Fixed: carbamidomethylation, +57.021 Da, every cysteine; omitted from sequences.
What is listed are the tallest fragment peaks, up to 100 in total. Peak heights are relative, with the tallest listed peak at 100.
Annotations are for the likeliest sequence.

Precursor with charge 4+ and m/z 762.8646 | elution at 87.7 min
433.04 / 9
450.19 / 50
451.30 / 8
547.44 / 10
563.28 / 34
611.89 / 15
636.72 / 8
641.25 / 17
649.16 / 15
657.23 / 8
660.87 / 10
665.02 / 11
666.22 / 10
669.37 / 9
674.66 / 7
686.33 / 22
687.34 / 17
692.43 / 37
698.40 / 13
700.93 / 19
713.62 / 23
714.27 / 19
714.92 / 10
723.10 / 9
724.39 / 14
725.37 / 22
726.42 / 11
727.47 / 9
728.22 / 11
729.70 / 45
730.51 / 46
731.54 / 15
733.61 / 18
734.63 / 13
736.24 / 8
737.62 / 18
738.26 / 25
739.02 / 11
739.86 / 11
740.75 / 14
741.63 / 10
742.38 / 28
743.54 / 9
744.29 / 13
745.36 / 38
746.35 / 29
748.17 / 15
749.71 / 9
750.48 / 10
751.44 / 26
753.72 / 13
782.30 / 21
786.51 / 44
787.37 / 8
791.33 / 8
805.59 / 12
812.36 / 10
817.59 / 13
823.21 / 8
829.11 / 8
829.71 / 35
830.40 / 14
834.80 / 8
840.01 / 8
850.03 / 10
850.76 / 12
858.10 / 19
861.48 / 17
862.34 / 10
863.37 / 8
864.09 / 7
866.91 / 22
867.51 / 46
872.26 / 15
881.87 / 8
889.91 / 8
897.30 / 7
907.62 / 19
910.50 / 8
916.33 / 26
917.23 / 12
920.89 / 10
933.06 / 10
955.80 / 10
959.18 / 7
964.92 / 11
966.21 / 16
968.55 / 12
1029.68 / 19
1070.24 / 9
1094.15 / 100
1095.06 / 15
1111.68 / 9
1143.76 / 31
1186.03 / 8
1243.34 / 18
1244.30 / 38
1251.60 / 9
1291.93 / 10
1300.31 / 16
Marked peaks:
y3+ +FQR 450.19
y4+ +L 563.28
y5+ +E 692.43
y15++ 866.91
b9+ 966.21
b16++ 864.09
b17++ +S 907.62
b18++ +D 964.92
b19++ +E 1029.68
b20++ +E 1094.15
b21++ +V 1143.76
b24++ +AEL 1300.31
b7-H3PO4+ 669.37
y3+ isotope 451.30
First choice: SLSSS[Phospho]PQAQPPRPAELSDEEVAELFQR
Confidence: 50%
Alternative assignments: S[Phospho]LSSSPQAQPPRPAELSDEEVAELFQR - 20%; SLSS[Phospho]SPQAQPPRPAELSDEEVAELFQR - 15%; SLS[Phospho]SSPQAQPPRPAELSDEEVAELFQR - 10%
The site of the modification is ambiguous.
Taxon: Mus musculus; Measured neutral mass: 3047.429 Da

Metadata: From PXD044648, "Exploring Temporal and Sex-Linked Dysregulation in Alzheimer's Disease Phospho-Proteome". In terms of species, the sample is from Mus musculus. Protease for the digest: trypsin. Spectra were acquired by CID fragmentation; the instrument was LTQ Orbitrap Elite. Expect fragment mass errors of up to 0.5 m/z.